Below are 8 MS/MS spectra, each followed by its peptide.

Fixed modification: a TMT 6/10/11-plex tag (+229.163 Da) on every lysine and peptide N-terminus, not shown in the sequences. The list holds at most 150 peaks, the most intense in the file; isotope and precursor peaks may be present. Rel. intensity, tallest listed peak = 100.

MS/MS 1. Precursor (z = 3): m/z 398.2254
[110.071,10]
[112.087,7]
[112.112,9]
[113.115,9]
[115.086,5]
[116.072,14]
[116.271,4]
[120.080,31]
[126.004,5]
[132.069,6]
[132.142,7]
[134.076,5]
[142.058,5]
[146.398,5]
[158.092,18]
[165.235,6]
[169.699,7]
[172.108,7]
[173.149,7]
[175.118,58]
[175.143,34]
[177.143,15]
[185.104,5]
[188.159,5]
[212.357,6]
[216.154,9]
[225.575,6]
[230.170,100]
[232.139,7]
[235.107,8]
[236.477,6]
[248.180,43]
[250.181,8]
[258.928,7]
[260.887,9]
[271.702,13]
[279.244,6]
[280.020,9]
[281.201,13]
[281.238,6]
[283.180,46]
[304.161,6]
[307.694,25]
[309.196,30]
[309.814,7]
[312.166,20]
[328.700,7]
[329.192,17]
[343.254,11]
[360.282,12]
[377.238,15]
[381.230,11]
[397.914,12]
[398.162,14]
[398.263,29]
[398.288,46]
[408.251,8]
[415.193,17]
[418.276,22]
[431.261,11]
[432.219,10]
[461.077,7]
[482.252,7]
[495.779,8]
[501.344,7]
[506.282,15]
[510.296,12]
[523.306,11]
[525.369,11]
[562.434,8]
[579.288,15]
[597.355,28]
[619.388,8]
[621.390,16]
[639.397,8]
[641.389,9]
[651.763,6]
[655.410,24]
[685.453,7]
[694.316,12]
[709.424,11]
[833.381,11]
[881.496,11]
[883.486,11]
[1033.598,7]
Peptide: LRDFQER (0.99)
Identified fragments: y1 at 175.118; y2 at 304.161; y3 at 432.219; y4 at 579.288; y5 at 694.316; b1 at 343.254; b2++ at 250.181; b3++ at 307.694; b4++ at 381.230; y1-NH3 at 158.092; y3-NH3 at 415.193; y6-NH3 at 833.381; b3-NH3 at 597.355; imm. R-NH3 at 112.087; imm. F at 120.080; whole tag at 230.170

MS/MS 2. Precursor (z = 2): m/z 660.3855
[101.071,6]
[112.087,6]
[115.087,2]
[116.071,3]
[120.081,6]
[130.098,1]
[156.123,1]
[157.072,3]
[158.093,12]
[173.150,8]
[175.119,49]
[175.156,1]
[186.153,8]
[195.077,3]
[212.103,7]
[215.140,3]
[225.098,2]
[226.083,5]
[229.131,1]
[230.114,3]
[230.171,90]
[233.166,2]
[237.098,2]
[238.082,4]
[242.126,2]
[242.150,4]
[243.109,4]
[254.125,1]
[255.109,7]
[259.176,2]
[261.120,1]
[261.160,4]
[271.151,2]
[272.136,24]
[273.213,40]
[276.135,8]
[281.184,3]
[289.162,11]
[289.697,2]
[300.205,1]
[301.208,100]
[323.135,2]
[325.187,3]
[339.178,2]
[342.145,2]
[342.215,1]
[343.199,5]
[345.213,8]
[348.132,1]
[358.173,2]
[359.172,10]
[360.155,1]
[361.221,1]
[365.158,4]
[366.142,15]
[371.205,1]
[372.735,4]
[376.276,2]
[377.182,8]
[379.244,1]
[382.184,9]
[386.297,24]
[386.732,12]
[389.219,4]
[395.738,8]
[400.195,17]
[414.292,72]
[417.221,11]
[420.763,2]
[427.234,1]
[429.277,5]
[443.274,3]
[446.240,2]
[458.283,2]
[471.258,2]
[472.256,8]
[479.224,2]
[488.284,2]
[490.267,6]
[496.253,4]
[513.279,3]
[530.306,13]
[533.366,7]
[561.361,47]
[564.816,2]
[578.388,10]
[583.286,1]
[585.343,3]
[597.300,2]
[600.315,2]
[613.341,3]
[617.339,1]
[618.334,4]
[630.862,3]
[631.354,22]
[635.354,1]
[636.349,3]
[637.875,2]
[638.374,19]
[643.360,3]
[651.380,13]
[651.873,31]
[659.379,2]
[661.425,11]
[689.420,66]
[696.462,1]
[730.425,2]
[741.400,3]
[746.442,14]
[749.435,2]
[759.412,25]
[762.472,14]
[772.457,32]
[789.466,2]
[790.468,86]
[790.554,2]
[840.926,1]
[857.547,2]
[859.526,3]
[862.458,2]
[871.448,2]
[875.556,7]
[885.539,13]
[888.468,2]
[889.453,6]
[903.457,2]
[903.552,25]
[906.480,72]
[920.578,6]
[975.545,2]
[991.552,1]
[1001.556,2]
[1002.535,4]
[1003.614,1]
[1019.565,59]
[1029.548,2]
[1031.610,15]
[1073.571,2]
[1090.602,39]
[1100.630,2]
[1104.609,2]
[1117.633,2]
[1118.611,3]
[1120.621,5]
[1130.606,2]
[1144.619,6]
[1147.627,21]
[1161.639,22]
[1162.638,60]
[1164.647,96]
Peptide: AIFQTIQNR (0.99)
Identified fragments: y1 at 175.119; y2 at 289.162; y3 at 417.221; y4 at 530.306; y5 at 631.354; y6 at 759.412; y7 at 906.480; y8 at 1019.565; b1 at 301.208; b2 at 414.292; b3 at 561.361; b4 at 689.420; b5 at 790.468; b6 at 903.552; b7 at 1031.610; y1-NH3 at 158.093; y2-H2O at 271.151; y2-NH3 at 272.136; y3-NH3 at 400.195; y4-NH3 at 513.279; y5-H2O at 613.341; y6-H2O at 741.400; y6-H2O++ at 371.205; y7-H2O at 888.468; y7-NH3 at 889.453; y8-H2O at 1001.556; y8-NH3 at 1002.535; b5-H2O at 772.457; b6-H2O at 885.539; a1 at 273.213; a2 at 386.297; a3 at 533.366; a4 at 661.425; a5 at 762.472; a6 at 875.556; a7 at 1003.614; precursor-H2O++ at 651.380; precursor-NH3++ at 651.873; int QT-H2O at 212.103; int TI at 215.140; int QT at 230.114; int IF-CO at 233.166; int IQ at 242.150; int QN at 243.109; int IF at 261.160; int FQ at 276.135; int QTI-H2O at 325.187; int QTI at 343.199; int FQT-H2O at 359.172; int FQT at 377.182; int IFQ at 389.219; int QTIQ at 471.258; int IFQT at 490.267; imm. Q at 101.071; imm. R-NH3 at 112.087; imm. F at 120.081; whole tag at 230.171

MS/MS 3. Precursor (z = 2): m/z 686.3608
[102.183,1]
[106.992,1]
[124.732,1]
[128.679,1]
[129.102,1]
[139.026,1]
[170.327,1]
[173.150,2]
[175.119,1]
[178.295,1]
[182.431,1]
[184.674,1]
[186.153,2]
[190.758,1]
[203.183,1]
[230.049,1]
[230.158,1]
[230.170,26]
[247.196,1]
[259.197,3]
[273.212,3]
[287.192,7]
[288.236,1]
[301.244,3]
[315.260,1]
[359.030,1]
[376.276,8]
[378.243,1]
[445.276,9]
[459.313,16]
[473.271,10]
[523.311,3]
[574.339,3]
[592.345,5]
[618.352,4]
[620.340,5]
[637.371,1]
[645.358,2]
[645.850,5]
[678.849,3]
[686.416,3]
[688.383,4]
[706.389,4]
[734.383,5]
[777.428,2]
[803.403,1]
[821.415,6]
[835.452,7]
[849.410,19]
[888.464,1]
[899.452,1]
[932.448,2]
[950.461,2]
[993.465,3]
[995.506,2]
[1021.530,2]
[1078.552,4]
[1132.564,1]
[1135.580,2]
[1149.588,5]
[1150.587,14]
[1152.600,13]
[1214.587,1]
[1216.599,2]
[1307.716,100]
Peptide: GWFNDM[+15.9949]K (0.99)
Identified fragments: y1 at 376.276; y2 at 523.311; y5 at 899.452; b1 at 287.192; b2 at 473.271; b3 at 620.340; b4 at 734.383; b5 at 849.410; y2-CH4SO at 459.313; y3-CH4SO at 574.339; y4-CH4SO at 688.383; y5-CH4SO at 835.452; y6-CH4SO at 1021.530; b6-CH4SO at 932.448; a1 at 259.197; a2 at 445.276; a3 at 592.345; a4 at 706.389; a5 at 821.415; whole tag at 230.170

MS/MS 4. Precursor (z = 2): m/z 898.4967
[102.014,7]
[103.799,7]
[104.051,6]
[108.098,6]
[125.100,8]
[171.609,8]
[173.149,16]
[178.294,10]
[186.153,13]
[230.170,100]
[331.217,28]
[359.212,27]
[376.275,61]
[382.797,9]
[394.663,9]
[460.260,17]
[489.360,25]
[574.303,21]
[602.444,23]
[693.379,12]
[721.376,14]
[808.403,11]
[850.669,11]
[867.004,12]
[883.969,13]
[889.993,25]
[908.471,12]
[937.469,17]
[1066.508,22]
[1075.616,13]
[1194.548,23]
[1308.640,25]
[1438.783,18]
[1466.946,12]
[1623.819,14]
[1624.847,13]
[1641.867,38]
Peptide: ETGGFSQEELLK (0.99)
Identified fragments: y1 at 376.275; y2 at 489.360; y3 at 602.444; y7 at 1075.616; b1 at 359.212; b2 at 460.260; b4 at 574.303; b5 at 721.376; b6 at 808.403; b9 at 1194.548; a1 at 331.217; a5 at 693.379; whole tag at 230.170

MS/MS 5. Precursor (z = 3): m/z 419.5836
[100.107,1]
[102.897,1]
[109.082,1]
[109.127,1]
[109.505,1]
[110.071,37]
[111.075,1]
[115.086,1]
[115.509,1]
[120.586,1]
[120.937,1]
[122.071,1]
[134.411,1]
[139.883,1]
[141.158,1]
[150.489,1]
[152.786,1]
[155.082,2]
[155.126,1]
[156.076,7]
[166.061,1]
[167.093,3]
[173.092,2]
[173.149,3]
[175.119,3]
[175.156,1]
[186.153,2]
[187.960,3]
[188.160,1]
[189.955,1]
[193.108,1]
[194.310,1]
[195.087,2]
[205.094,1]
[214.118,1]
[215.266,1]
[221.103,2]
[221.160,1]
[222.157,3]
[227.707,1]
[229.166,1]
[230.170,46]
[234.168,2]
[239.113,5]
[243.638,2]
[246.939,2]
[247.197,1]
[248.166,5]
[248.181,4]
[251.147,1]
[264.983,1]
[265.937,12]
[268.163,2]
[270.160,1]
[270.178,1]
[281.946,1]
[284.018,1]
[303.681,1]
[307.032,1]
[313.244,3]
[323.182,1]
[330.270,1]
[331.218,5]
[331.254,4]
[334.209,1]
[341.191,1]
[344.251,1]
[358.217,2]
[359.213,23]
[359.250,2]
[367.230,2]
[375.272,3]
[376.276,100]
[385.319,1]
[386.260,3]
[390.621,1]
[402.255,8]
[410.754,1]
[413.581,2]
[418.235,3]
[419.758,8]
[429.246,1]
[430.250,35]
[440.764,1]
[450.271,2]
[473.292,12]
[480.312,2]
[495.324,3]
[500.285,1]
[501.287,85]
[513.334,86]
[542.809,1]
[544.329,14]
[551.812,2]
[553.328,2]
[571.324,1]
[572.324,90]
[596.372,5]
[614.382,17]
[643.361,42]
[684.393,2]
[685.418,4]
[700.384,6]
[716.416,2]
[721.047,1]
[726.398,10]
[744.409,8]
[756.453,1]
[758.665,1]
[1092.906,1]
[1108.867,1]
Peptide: EAAAATHK (0.99)
Identified fragments: y1 at 376.276; y2 at 513.334; y3 at 614.382; y4 at 685.418; y5 at 756.453; b1 at 359.213; b2 at 430.250; b3 at 501.287; b4 at 572.324; b5 at 643.361; b6 at 744.409; y1-NH3 at 359.250; y2-H2O at 495.324; y3-H2O at 596.372; y4-H2O++ at 334.209; y7-H2O++ at 440.764; b6-H2O at 726.398; a1 at 331.218; a2 at 402.255; a3 at 473.292; a4 at 544.329; a6 at 716.416; precursor-H2O+++ at 413.581; int AT-H2O at 155.082; int AT at 173.092; int AAA at 214.118; int TH-H2O at 221.103; int TH at 239.113; imm. H at 110.071; whole tag at 230.170; imm. H isotope at 111.075

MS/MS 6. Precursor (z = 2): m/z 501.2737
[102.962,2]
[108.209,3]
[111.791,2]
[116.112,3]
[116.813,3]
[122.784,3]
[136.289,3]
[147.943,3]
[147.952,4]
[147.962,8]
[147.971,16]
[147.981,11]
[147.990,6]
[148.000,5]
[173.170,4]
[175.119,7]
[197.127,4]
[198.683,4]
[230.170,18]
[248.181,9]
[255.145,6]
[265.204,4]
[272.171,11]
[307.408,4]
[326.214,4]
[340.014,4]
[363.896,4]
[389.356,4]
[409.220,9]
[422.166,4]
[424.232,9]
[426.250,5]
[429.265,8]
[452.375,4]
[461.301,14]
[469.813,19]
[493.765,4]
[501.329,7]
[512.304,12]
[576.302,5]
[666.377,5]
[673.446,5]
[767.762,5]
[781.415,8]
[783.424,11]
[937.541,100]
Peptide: AAGM[+15.9949]PGPR (0.90)
Identified fragments: y1 at 175.119; y2 at 272.171; y4 at 426.250; b3 at 429.265; b4 at 576.302; y2-NH3 at 255.145; y4-NH3 at 409.220; b4-CH4SO at 512.304; b6-CH4SO at 666.377; whole tag at 230.170

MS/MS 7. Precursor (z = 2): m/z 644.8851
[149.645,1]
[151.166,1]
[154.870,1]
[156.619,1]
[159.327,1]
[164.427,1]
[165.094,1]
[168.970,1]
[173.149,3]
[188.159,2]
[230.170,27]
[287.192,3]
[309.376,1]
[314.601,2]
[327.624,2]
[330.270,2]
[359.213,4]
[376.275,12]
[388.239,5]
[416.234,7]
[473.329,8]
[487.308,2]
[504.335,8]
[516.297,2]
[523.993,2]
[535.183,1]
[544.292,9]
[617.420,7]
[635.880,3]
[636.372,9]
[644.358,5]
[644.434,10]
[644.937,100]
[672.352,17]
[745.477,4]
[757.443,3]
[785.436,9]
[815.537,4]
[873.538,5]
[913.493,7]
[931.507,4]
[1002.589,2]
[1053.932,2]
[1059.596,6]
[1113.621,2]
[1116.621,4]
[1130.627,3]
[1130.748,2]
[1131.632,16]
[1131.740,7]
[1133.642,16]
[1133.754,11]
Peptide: GEQQIQK (0.99)
Identified fragments: y1 at 376.275; y2 at 504.335; y3 at 617.420; y4 at 745.477; y5 at 873.538; b1 at 287.192; b2 at 416.234; b3 at 544.292; b4 at 672.352; b5 at 785.436; b6 at 913.493; y2-NH3 at 487.308; a2 at 388.239; a3 at 516.297; a4 at 644.358; a5 at 757.443; precursor-H2O++ at 635.880; precursor-NH3++ at 636.372; whole tag at 230.170

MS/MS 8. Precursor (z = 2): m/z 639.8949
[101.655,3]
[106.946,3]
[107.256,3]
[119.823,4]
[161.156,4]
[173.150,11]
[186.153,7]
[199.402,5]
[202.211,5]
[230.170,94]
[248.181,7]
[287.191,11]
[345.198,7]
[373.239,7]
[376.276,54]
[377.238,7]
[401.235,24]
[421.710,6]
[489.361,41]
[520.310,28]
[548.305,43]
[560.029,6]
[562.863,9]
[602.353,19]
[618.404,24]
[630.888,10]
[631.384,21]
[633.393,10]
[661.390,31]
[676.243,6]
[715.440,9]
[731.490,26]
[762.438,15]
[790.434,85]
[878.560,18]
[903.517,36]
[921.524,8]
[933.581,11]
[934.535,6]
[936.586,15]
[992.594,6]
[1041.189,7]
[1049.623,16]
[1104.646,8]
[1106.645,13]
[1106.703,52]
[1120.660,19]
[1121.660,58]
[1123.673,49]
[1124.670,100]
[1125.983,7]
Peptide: GNFLEIK (0.99)
Identified fragments: y1 at 376.276; y2 at 489.361; y3 at 618.404; y4 at 731.490; y5 at 878.560; y6 at 992.594; b1 at 287.191; b2 at 401.235; b3 at 548.305; b4 at 661.390; b5 at 790.434; b6 at 903.517; a2 at 373.239; a3 at 520.310; a4 at 633.393; a5 at 762.438; precursor-H2O++ at 630.888; precursor-NH3++ at 631.384; whole tag at 230.170

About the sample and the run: The sample is from Canis lupus familiaris. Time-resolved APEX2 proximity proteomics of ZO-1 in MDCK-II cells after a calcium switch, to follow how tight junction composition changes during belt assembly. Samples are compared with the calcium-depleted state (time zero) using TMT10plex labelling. The proteins were cleaved with trypsin. MS instrument: Orbitrap Fusion Lumos.